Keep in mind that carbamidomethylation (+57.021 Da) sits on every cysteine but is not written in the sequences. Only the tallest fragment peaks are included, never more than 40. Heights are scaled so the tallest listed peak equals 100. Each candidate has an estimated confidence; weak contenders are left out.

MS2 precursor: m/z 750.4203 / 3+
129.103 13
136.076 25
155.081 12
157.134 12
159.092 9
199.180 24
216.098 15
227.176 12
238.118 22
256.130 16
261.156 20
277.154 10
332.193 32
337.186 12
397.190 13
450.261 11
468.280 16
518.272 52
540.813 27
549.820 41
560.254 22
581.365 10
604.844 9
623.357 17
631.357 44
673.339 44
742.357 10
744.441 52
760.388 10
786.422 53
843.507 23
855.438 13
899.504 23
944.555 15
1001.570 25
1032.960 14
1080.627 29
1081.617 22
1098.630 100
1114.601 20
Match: LLTTMVYLSQPGTVLLWANK with an M+1 precursor, probability 90%
PTMs: none; Chemical formula: C105H170N24O28S; Intensity explained: 69%; Protein: Protein-lysine methyltransferase METTL21C (METTL21C, Q5VZV1); Organism: Homo sapiens; Neutral mass: 2248.239 Da (M+1 peak); Order taken from the database: T3-Q10, N19-K20
Interpreted peaks:
mz,ion
129.10,y1-18
136.08,imm. Y
155.08,int. PG
159.09,imm. W
199.18,a2
216.10,int. SQ
227.18,b2
238.12,int. PGT-18
256.13,int. PGT
261.16,y2
277.15,int. YL
332.19,y3
468.28,int. PGTVL
518.27,y4
540.81,y10-18^2+
549.82,y10^2+
581.37,int. PGTVLL
604.84,y11-18^2+
631.36,y5
744.44,y6
843.51,y7
944.56,y8
1001.57,y9
1080.63,y10-18
1098.63,y10

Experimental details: Source organism: Homo sapiens. The proteins were cleaved with trypsin. Peptides were fragmented with HCD.